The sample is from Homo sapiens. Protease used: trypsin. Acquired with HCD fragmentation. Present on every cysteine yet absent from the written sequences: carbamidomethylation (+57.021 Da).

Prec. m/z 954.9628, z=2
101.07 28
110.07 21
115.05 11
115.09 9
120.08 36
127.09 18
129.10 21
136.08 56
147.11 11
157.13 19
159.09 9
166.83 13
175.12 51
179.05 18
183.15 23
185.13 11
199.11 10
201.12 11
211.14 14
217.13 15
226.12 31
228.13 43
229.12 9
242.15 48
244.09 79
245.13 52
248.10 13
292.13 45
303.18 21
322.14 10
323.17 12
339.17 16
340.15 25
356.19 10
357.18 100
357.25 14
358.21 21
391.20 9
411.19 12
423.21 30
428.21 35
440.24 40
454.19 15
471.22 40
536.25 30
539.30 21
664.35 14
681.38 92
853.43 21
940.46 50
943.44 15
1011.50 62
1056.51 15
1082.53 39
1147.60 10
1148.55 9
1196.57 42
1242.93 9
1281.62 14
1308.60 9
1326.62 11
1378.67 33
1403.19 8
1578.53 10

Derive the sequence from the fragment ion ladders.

Precursor m/z 954.9628 at 2+ works out to 1907.911 Da neutral mass.

y series, read from the C-terminus, beginning at water plus a proton (19.018):
y1 175.12: +156.10 = R
y2 303.18: +128.06 = Q
y3 440.24: +137.06 = H
y4 539.30: +99.06 = V
y6 681.38: +142.08 = a mass that would fit A + A
y8 853.43: +172.05 = possibly D + G
y9 940.46: +87.03 = S
y10 1011.50: +71.04 = A
y11 1082.53: +71.03 = A
y12 1196.57: +114.04 = N
Last y -> MH+ (whole peptide): 712.35 = an unassigned stretch

Starting from a proton (1.007), the b series reads from the N-terminus:
b 115.05: +114.04 = a mass that would fit N, or G + G
b 228.13: +113.08 = L/I
b 356.19: +128.06 = Q
b 471.22: +115.03 = D

Given the precursor mass, the b ion at 471.22 and the y ion at 1196.57 break bonds that are 242.14 apart: possibly E + L/I, or K + N

These steps get as far as (114.04 Da)LQD(242.14 Da)NAAS(172.05 Da)(142.08 Da)VHQR, leaving the gaps open. Mass does not tell L from I, so L stands for either.

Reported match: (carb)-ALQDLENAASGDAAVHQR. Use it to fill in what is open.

- (carb)-A: calculated 114.043, observed 114.04
- LE: calculated 242.127, observed 242.14
- GD: calculated 172.048, observed 172.05
- AA: calculated 142.074, observed 142.08
The peptide's calculated mass is 1907.909 Da.

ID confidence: 99%
Interpreted peaks: 101.07 -> Imm-Q | 110.07 -> Imm-H | 115.05 -> b(1) | 175.12 -> y(1) | 201.12 -> internal DL-CO | 228.13 -> b(2) | 229.12 -> internal DL | 242.15 -> internal LQ | 244.09 -> internal QD | 303.18 -> y(2) | 339.17 -> b(3)-NH3 | 356.19 -> b(3) | 357.18 -> internal LQD | 423.21 -> y(3)-NH3 | 428.21 -> internal LENA | 440.24 -> y(3) | 454.19 -> b(4)-NH3 | 471.22 -> b(4) | 539.30 -> y(4) | 664.35 -> y(6)-NH3 | 681.38 -> y(6) | 853.43 -> y(8) | 940.46 -> y(9) | 1011.50 -> y(10) | 1082.53 -> y(11) | 1196.57 -> y(12) | 1308.60 -> y(13)-NH3